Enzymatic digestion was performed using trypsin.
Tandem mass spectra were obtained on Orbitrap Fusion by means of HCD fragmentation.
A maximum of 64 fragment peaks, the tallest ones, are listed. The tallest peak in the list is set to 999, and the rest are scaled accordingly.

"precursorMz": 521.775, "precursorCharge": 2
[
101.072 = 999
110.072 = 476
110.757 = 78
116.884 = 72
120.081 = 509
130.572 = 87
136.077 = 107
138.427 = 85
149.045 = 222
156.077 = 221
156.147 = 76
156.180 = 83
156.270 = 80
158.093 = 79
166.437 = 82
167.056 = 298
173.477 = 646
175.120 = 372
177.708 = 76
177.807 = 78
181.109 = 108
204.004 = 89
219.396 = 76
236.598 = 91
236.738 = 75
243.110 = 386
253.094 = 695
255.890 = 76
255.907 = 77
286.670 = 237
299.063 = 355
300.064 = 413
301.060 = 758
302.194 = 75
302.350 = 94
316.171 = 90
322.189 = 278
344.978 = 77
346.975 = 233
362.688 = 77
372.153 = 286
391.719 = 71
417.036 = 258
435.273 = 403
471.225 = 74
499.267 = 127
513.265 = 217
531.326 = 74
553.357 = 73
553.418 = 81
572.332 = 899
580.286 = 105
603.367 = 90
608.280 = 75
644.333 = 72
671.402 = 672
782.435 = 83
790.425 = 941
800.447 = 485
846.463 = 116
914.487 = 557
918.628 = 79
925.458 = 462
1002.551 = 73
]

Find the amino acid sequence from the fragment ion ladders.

Converting the precursor at m/z 521.775 (2+) to neutral mass gives 1041.535 Da.

In the y series, reading runs from the C-terminus and begins at water plus a proton (19.018):
y1 175.120: +156.102 = R
y2 322.189: +147.069 = F
y3 435.273: +113.084 = L/I
y4 572.332: +137.059 = H
y5 671.402: +99.070 = V
y6 800.447: +129.045 = E
y7 914.487: +114.040 = N
The last y ion falls 128.06 short of MH+, which corresponds to A with the terminal +57.02

Stepping through the b ions from the N-terminus, beginning from a proton (1.007):
b2 243.110: +242.103 = tentatively N + Q, order unknown
b3 372.153: +129.043 = E
b4 471.225: +99.072 = V
b5 608.280: +137.055 = H
End of the b ladder to MH+ - H2O: 416.25 = an unassigned stretch

The assignment is [Carbamidomethyl]-ANEVHIFR, and calculation gives its mass as 1041.536 Da. Caveat: nothing in these steps tells L from I.

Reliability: 0.85
Marked peaks:
175.12: y1
322.19: y2
435.27: y3
572.33: y4
286.67: y4^2
671.40: y5
800.45: y6
914.49: y7
243.11: b2
372.15: b3
471.23: b4
608.28: b5
158.09: y1-NH3
782.44: y6-H2O
391.72: y6-H2O^2
101.07: a1
580.29: a5
513.27: p-NH3^2
110.07: immonium H
120.08: immonium F